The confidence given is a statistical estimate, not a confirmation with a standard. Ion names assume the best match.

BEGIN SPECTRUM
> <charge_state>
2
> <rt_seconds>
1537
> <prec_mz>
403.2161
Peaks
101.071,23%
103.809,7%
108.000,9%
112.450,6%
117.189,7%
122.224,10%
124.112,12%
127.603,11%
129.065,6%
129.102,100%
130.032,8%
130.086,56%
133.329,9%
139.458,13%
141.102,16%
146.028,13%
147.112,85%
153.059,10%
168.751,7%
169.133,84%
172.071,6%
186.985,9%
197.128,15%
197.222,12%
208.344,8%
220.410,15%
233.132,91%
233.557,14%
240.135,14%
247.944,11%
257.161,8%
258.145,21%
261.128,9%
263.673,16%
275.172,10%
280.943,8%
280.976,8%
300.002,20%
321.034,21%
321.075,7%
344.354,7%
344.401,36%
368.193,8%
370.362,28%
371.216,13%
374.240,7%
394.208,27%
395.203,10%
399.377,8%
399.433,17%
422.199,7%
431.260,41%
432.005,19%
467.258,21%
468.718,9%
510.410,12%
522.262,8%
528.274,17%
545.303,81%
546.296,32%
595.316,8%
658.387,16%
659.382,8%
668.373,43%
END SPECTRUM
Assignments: immonium Q at 101.071 | y_1-H2O at 129.102 | y_1-NH3 at 130.086 | y_1 at 147.112 | b_2-CH4SO at 197.128 | a_2 at 233.132 | y_2-H2O at 257.161 | y_2-NH3 at 258.145 | b_2 at 261.128 | y_2 at 275.172 | b_4-CH4SO at 368.193 | p-CH4SO^2 at 371.216 | y_3 at 374.240 | p-H2O^2 at 394.208 | y_4 at 431.260 | b_5-CH4SO at 467.258 | y_5-NH3 at 528.274 | y_5 at 545.303 | b_6-CH4SO at 595.316 | y_6 at 658.387
Top candidate: M(ox)LNGVQK, 99%
Mods: oxidation on M1
Molecular formula: C33H60N10O11S
Mass error: +1.6 ppm
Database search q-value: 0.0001
Protein match: Glycerol-3-phosphate acyltransferase (plsB, P58130)
Neutral mass: 804.418 Da

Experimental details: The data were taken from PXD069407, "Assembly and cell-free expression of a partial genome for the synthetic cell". Recorded for this sample: material: cell-free expression reaction (PURE system); time: 16 h at 37 °C; extract: tryptic digest. The protein sample was treated with trypsin for digestion. The instrument used was Q Exactive.